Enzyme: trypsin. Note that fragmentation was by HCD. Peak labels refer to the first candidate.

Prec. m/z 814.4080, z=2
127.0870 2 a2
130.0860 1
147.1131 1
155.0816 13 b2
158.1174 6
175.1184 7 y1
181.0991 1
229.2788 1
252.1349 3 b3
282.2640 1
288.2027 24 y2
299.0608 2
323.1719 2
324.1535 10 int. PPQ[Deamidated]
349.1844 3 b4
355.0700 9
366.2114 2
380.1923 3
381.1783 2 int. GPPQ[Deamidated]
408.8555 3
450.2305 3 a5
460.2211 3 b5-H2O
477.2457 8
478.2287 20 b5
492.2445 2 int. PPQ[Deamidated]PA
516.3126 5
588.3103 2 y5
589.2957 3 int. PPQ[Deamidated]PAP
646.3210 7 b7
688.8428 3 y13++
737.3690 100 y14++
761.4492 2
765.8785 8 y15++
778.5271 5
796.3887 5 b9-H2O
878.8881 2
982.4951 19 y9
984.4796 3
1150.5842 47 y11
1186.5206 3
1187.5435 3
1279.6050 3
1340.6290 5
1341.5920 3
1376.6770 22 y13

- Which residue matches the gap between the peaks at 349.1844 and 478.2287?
  Between the peaks lies a gap of 129.0443, matching glutamine (Q) with deamidation, for which the residue mass is 129.0426.

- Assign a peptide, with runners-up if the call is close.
  PGPPQ[Deamidated]PAPAPEGQDLR
Certainty: 0.99

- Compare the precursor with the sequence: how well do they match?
  The error is +0.8 ppm, given a calculated m/z of 814.4074.

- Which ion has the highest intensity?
  It is y14++ at m/z 737.3690: the last 14 residues (PPQPAPAPEGQDLR), charge 2+.

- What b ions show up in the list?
  b2, b3, b4, b5 and b7.